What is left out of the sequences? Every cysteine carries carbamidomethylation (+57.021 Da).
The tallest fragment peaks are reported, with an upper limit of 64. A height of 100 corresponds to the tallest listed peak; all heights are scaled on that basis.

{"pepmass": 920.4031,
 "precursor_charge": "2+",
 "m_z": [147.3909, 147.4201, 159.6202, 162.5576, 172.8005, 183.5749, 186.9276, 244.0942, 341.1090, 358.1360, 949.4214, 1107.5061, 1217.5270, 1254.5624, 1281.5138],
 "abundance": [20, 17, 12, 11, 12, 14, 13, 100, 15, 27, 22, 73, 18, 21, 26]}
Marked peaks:
| m/z | ion |
|---|---|
| 949.4214 | y_10 |
| 1107.5061 | y_12 +GT |
| 1254.5624 | y_13 +F |
| 244.0942 | b_2 +DQ |
| 358.1360 | b_3 +N |
| 341.1090 | b_3-NH3 |
Rank 1: DQNLDFGTGSGDTANEAK
Match confidence: 0.90
Alternative assignments: nothing close
Chemical formula: C74H114N22O33; Calculated mass: 1838.7919 Da; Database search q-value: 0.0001; From protein: Uncharacterized protein LOC113502290 isoform X1 (LOC113502290, A0A7E5WHH4); Protein positions: 89-106; Protein's organism: Trichoplusia ni; Precursor neutral mass: 1838.792 Da

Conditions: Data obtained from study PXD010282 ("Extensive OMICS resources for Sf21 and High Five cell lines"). Species in the dataset: Spodoptera frugiperda and Trichoplusia ni. Conditions of this sample: strain: High Five; material: cells; extract: tryptic peptides, high pH reversed-phase prefractionated; method: MaxQuant Andromeda peak list, HCD FTMS. Proteolysis: trypsin. Peaks come from MaxQuant's processed lists, in which most multiply charged fragments are given as 1+.